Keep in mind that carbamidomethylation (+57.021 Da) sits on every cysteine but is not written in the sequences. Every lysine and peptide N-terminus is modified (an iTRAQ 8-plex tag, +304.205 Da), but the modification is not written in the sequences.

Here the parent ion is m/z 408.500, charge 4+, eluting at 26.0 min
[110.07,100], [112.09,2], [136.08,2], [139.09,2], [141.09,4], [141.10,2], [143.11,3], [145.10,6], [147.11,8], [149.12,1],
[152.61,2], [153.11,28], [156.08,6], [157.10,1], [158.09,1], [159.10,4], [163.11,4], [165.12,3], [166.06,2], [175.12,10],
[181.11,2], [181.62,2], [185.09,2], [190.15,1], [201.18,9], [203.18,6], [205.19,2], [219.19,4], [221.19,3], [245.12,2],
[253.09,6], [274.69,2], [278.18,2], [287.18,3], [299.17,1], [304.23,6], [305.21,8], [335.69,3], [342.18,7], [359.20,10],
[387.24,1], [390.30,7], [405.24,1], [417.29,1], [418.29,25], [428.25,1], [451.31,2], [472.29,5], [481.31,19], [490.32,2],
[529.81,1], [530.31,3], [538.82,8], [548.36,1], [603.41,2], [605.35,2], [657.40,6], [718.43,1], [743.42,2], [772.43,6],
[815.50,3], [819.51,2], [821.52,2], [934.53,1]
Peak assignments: {"175.12": "y1 +R", "359.20": "y3 +PS", "472.29": "y4 +L", "481.31": "y6++ +GK", "538.82": "y7++ +N[Deamidated]", "405.24": "y8+++ +H", "418.29": "b1 +L", "278.18": "b2++ +H", "335.69": "b3++ +N[Deamidated]", "387.24": "b5+++ +GK", "158.09": "y1-NH3", "245.12": "y2-NH3", "342.18": "y3-NH3", "529.81": "y7-H2O++", "530.31": "y7-NH3++", "390.30": "a1", "157.10": "int. PS-CO", "185.09": "int. PS", "253.09": "int. HN[Deamidated]", "490.32": "int. GK", "603.41": "int. GKL", "605.35": "int. N[Deamidated]GK", "110.07": "imm. H", "112.09": "imm. R-NH3"}
What it could be:
* LHN[Deamidated]GKLPSR (confidence 99%)
Chemical formula: C58[13C]14H123N21[15N]2O19 | Calculated mass: 1629.9776 Da | Explained intensity: 59% | Bond coverage: 6 of 8 | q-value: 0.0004 | Observed mass: 1629.971 Da

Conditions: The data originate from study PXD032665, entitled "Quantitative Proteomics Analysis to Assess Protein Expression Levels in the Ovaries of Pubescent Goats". The sample analysed here came from Capra hircus. Conditions of this sample: strain: Anhui white goat; material: ovary; itraq mix: prepubertal and pubertal ovaries. Cleavage enzyme: trypsin. Acquisition instrument: Q Exactive HF.